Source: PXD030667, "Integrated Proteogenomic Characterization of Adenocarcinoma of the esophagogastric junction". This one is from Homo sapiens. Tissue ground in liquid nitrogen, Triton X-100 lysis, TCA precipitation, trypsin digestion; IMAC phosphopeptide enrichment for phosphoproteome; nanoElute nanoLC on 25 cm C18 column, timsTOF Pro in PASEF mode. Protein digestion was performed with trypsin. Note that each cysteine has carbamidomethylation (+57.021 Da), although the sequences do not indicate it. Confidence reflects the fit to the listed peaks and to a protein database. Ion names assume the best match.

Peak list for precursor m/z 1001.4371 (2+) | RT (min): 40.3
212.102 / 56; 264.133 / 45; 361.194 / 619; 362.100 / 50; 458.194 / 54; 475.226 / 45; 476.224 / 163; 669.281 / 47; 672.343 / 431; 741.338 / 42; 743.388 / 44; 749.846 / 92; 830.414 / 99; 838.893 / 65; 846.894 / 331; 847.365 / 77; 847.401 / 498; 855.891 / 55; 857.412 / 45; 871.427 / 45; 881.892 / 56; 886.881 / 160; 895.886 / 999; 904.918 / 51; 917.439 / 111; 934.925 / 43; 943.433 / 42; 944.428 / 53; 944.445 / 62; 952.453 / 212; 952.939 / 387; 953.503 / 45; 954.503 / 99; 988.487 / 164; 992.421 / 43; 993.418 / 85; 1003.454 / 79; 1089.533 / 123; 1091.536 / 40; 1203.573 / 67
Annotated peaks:
mz,ion
361.194,y2 +WR
476.224,y3 +D
672.343,y5 +PV
743.388,y6 +A
830.414,y7 +S
917.439,y8 +S
988.487,y9 +A
1089.533,y10 +T
1203.573,y11 +N
847.365,y15^2
895.886,y16^2 +P
212.102,b2 +PN
749.846,y14-H3PO4^2
846.894,y16-H3PO4^2
886.881,y16-H2O^2
475.226,b5-H3PO4
952.453,precursor-H3PO4^2
992.421,precursor-H2O^2
847.401,y16-H3PO4^2 M+1
Candidate sequences: {"PNPPS[+79.9663]PENTASSAPVDWR": 0.99}
Formula: C83H125N24O32P
Monoisotopic mass: 2000.8629 Da
Precursor mass error: -1.6 ppm
Share of listed intensity explained: 74%
Backbone bonds with an ion: 11 of 17
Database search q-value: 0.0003
Protein's organism: Homo sapiens
Stretches of unproven order: P1-N2, P4-E7, P14-V15, W17-R18